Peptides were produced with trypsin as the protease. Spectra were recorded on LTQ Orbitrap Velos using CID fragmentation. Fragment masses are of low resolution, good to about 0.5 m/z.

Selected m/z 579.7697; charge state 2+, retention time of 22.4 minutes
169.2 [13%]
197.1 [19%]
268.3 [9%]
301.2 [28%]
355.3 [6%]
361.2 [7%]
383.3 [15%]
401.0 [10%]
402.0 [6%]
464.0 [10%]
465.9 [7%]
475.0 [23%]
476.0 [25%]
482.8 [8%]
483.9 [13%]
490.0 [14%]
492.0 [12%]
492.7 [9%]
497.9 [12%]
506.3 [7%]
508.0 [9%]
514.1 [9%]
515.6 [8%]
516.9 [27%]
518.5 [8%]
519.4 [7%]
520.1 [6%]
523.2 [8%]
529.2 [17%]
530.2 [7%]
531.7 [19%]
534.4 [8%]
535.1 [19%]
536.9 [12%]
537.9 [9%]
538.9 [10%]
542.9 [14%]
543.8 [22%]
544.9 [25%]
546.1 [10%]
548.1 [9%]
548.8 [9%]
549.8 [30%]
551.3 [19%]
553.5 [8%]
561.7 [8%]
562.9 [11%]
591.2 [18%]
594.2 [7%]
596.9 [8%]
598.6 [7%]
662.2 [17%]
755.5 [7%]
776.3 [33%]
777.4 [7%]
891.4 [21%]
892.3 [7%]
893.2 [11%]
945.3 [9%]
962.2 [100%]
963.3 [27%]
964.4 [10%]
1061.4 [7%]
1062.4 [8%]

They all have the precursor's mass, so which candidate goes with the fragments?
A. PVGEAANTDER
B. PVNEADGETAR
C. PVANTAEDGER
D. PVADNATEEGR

PVADNATEEGR (D). The counts of b and y ions that match are 7 for A, 5 for B, 10 for C and 12 for D.

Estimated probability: 99%
Fragment matches:
169.2 a2
197.1 b2
268.3 b3
355.3 a4
361.2 y3
383.3 b4
490.0 y4
591.2 y5
662.2 y6
776.3 y7
777.4 y7 M+1
891.4 y8
892.3 y8 M+1
945.3 y9-17
962.2 y9
963.3 y9 M+1
1061.4 y10